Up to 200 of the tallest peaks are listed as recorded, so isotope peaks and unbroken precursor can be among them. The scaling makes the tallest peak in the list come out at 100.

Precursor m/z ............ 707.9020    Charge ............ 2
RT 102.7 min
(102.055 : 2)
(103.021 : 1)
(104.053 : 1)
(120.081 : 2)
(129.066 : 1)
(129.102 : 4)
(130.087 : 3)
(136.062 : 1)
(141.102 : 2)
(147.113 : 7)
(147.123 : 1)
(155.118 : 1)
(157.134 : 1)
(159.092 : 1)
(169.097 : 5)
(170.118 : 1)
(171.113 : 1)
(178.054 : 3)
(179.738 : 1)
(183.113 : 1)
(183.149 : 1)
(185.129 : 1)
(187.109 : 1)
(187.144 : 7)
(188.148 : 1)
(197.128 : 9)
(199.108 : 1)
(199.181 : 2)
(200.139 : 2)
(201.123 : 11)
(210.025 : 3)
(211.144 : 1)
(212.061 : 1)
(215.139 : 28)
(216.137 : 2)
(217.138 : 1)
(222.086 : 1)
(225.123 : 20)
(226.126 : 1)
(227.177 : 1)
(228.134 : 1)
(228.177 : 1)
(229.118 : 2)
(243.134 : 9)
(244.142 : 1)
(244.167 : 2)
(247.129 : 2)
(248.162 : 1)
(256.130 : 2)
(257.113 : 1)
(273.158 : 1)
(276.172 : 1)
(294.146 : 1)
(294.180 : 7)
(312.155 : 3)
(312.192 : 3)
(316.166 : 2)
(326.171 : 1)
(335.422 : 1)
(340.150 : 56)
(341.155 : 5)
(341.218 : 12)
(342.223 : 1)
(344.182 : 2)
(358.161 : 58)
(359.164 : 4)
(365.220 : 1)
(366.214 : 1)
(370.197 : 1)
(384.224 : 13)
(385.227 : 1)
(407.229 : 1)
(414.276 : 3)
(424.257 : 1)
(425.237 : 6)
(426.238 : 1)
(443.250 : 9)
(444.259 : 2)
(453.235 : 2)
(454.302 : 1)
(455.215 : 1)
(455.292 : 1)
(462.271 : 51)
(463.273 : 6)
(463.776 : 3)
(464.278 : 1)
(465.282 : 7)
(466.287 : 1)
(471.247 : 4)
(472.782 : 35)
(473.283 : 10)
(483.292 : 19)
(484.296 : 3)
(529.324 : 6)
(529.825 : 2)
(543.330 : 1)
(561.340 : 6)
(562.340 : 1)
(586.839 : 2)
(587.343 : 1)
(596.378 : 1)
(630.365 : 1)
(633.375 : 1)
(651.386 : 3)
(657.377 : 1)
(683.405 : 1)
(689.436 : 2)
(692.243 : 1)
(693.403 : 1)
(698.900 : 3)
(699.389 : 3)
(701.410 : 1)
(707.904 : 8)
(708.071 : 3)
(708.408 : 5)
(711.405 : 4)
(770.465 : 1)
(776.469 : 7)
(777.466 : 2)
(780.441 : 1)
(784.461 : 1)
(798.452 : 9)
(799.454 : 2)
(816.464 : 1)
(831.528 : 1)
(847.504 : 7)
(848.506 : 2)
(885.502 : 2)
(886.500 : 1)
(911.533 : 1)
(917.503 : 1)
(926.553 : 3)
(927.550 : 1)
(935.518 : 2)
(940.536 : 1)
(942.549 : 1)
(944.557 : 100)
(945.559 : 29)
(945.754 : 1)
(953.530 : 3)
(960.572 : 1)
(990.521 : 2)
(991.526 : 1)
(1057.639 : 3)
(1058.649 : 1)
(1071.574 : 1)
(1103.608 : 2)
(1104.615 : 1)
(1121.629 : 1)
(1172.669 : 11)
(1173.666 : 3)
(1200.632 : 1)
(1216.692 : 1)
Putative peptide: EIDIPASKVPAFK 99%
Modifications: none
Elemental formula: C66H107N15O19
Monoisotopic mass: 1413.7868 Da
Mass error: +1.9 ppm
Matched intensity: 82%
Bond coverage: 11 of 12
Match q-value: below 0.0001
Observed mass: 1413.789 Da
Order taken from the database: E1-I2
Annotation: a(1) (102.055), imm F (120.081), y(1)-H2O (129.102), y(1)-NH3 (130.087), int(PA-CO) (141.102), y(1) (147.113), int(PA) (169.097), int(IP-CO) (183.149), int(VP) (197.128), int(ID-CO) (201.123), int(IP) (211.144), a(2) (215.139), b(2)-H2O (225.123), b(2)-H2O isotope (226.126), int(ID) (229.118), b(2) (243.134), int(PAS) (256.130), y(2)-H2O (276.172), y(2) (294.180), int(PAF) (316.166), int(DIP) (326.171), b(3)-H2O (340.150), b(3)-H2O isotope (341.155), b(3) (358.161), b(3) isotope (359.164), y(3) (365.220), int(PASK) (384.224), int(PASK) isotope (385.227), y(8)++ (424.257), a(4) (443.250), y(4)-H2O (444.259), b(4)-H2O (453.235), y(4) (462.271), y(4) isotope (463.273), y(4) 2nd isotope (464.278), b(4) (471.247), y(9)++ (472.782), y(9)++ isotope (473.283), int(PASKV) (483.292), int(PASKV) isotope (484.296), y(10)++ (529.324), y(10)++ isotope (529.825), y(5) (561.340), y(5) isotope (562.340), y(11)++ (586.839), y(11)++ isotope (587.343), y(6) (689.436), p-H2O++ (698.900), p-NH3++ (699.389), p++ (707.904), p++ isotope (708.408), y(7) (776.469), y(7) isotope (777.466), y(8) (847.504), y(8) isotope (848.506), y(9)-H2O (926.553), y(9)-H2O isotope (927.550), b(9)-H2O (935.518), y(9) (944.557), y(9) isotope (945.559), b(9) (953.530), y(10) (1057.639), y(10) isotope (1058.649), b(11)-H2O (1103.608), b(11)-H2O isotope (1104.615), b(11) (1121.629), y(11) (1172.669), y(11) isotope (1173.666)

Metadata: The biological source of the sample is Staphylococcus aureus. Recorded for this sample: material: cytoplasmic proteins; method: label-free nanoLC-MS/MS. The peptides result from digestion with trypsin.